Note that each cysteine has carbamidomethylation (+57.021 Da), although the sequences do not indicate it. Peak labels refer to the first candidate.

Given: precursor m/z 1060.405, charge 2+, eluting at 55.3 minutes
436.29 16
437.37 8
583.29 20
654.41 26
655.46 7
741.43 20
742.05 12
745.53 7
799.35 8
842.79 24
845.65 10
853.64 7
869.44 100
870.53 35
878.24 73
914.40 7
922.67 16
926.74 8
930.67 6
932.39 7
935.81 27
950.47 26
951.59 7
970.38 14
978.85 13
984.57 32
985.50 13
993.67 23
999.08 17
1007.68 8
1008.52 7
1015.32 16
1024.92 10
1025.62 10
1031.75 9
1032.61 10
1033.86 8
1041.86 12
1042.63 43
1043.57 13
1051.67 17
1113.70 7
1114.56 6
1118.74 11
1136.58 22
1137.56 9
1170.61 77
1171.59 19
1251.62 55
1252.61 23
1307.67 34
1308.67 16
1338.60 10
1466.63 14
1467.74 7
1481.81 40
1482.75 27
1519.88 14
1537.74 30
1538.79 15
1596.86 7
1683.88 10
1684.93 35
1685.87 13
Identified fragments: -
Plausible peptides: unknown
Precursor neutral mass: 2118.795 Da

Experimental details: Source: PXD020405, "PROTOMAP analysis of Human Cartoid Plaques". The sample originates from Homo sapiens. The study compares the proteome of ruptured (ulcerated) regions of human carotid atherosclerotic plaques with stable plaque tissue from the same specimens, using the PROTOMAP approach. Digested with trypsin. Peptides were fragmented with CID. Fragment tolerance: 0.5 m/z.